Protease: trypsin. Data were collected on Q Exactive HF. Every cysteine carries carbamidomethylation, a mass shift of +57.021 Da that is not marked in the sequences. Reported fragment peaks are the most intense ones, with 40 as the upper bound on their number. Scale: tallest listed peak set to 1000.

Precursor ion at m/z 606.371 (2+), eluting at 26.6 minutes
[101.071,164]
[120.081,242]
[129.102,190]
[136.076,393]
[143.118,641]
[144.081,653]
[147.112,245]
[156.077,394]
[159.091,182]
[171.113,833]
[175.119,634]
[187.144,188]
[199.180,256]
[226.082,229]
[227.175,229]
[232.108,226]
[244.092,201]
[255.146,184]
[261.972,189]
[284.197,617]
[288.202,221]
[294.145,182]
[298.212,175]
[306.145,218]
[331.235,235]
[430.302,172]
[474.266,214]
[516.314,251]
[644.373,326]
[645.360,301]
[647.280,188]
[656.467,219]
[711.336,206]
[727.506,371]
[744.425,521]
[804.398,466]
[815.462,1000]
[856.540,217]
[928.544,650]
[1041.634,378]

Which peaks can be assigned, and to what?
- y7, 815.462
- b2, 171.113
- y8, 928.544
- a2, 143.118
- y1, 175.119
- b3, 284.197
- y6, 744.425
- y9, 1041.634
- y5, 645.360
- int. LL-CO, 199.180
- y4, 516.314
- int. LL, 227.175
- int. LLA, 298.212

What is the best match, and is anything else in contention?
AVLLAVELLDR 0.99

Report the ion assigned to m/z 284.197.
mz=284.197; ion=b3; description=the first 3 residues (AVL), charge 1+

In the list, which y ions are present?
y1, y4, y5, y6, y7, y8 and y9.